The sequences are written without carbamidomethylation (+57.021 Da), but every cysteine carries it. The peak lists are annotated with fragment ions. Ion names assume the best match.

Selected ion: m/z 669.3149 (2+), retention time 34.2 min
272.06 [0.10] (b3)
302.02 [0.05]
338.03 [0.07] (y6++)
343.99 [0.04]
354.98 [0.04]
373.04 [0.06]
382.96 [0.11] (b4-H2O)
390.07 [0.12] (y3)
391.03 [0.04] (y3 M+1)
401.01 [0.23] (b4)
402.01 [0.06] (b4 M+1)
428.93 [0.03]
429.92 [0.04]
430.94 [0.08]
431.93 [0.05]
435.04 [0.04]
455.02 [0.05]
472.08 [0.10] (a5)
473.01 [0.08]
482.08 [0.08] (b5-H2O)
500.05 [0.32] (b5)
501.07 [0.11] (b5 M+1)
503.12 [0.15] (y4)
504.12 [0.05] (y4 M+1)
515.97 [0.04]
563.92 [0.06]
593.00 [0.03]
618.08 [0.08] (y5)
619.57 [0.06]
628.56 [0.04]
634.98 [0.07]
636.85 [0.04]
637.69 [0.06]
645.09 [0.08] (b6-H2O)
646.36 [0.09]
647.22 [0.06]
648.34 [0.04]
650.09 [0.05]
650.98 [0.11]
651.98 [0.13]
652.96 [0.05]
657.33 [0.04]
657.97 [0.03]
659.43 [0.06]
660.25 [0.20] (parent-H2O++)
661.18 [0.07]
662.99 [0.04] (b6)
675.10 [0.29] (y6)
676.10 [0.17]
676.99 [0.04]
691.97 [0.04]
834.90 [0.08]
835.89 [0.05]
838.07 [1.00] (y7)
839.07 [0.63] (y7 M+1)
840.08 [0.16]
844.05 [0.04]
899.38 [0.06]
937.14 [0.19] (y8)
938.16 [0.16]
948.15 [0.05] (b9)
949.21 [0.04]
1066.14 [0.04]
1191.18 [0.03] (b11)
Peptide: VGDEVYGN[Deamidated]INEK
P(correct): 90%
Next best: VGDEVYGNIN[Deamidated]EK, 5%
The site of the modification is ambiguous.
Modified residues: deamidation on N8
Error: +0.4 ppm
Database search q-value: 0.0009
Precursor neutral mass: 1336.615 Da

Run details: The sample was digested using trypsin. Note that fragmentation was by CID. Fragment masses are of low resolution, good to about 0.5 m/z.